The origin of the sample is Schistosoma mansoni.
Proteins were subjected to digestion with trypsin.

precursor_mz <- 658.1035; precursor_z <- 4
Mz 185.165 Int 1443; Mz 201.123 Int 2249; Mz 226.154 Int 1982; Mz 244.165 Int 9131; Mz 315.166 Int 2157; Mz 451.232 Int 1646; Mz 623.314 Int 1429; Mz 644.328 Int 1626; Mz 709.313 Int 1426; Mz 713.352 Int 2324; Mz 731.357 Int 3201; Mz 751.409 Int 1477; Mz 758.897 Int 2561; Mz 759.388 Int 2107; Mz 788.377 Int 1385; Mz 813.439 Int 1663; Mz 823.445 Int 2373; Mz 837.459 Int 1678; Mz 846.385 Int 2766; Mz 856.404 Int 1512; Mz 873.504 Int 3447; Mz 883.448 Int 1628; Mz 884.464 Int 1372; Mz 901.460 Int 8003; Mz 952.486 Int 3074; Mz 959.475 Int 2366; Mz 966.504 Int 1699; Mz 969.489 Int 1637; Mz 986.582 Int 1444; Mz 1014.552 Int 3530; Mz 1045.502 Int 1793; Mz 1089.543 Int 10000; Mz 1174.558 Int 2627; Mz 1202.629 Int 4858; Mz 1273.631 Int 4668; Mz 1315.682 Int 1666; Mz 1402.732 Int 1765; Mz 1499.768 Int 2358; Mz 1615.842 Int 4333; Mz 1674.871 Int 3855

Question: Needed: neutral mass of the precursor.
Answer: The expression (m/z − 1.00728) × 4 evaluates to 2628.385 Da.

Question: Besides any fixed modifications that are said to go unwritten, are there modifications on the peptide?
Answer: No, none to report.

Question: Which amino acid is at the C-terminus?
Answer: Lysine (K).

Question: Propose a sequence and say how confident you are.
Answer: LSDKAESLGLVNSIIHDAGHTQVPK (prob. 99%)

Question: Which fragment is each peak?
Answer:
- 201.123: b2
- 226.154: y2-H2O
- 244.165: y2
- 315.166: int. DKA
- 451.232: b9²⁺
- 644.328: b6
- 713.352: b7-H2O
- 731.357: b7
- 758.897: y14²⁺
- 837.459: y8
- 883.448: b9-H2O
- 884.464: y17-H2O²⁺
- 901.460: b9
- 952.486: y9
- 1014.552: b10
- 1089.543: y10
- 1202.629: y11
- 1402.732: y13
- 1499.768: y14-NH3
- 1615.842: y15

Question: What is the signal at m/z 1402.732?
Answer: m/z 1402.732 represents y13, namely the last 13 residues (SIIHDAGHTQVPK), charge 1+.

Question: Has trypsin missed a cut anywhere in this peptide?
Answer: 1 found, after K4.

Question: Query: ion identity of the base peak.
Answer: The peak at m/z 1089.543 comes from y10, that is, the last 10 residues (HDAGHTQVPK), charge 1+.

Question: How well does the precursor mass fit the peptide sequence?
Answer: Compared with the calculated m/z (658.1041), the error amounts to -0.8 ppm.